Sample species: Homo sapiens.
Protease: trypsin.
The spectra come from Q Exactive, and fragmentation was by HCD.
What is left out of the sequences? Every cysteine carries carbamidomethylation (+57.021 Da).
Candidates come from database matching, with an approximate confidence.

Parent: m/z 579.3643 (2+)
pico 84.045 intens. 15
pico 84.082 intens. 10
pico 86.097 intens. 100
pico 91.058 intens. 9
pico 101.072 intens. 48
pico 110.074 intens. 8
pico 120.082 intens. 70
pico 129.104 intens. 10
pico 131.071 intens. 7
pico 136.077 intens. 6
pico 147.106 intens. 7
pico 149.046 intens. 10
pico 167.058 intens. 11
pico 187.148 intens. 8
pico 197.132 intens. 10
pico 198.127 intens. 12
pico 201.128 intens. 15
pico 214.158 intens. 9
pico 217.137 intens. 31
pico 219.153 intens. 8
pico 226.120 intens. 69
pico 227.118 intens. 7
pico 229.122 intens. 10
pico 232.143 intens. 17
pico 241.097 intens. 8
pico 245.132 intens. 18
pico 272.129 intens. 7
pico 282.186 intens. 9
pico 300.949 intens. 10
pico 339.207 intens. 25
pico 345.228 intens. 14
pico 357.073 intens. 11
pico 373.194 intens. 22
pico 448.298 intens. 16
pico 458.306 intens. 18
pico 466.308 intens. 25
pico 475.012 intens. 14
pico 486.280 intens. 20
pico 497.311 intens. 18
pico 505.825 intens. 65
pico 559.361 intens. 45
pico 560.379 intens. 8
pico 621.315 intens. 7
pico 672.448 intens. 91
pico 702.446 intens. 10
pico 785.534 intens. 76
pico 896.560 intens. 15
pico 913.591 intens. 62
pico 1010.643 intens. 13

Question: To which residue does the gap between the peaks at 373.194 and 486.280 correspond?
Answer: With a residue mass of 113.084, leucine or isoleucine (L/I) matches the gap of 113.086.

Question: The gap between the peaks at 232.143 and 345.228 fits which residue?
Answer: Observed difference: 113.085. Matching residue: leucine or isoleucine (L/I). Residue mass: 113.084.

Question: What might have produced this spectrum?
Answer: {"FPQILTLIGR": "99%"}

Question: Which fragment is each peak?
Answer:
| m/z | ion |
|---|---|
| 84.045 | imm. Q-NH3 |
| 86.097 | imm. L/I |
| 101.072 | imm. Q |
| 120.082 | imm. F |
| 198.127 | internal PQ-CO |
| 217.137 | a2 |
| 226.120 | internal PQ |
| 227.118 | b2-H2O |
| 232.143 | y2 |
| 245.132 | b2 |
| 339.207 | internal PQI |
| 345.228 | y3 |
| 373.194 | b3 |
| 448.298 | y8-H2O 2+ |
| 458.306 | y4 |
| 486.280 | b4 |
| 497.311 | y9-NH3 2+ |
| 505.825 | y9 2+ |
| 559.361 | y5 |
| 672.448 | y6 |
| 785.534 | y7 |
| 896.560 | y8-NH3 |
| 913.591 | y8 |
| 1010.643 | y9 |

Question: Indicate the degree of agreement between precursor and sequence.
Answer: Against the calculated m/z of 579.3557, the error is +14.9 ppm.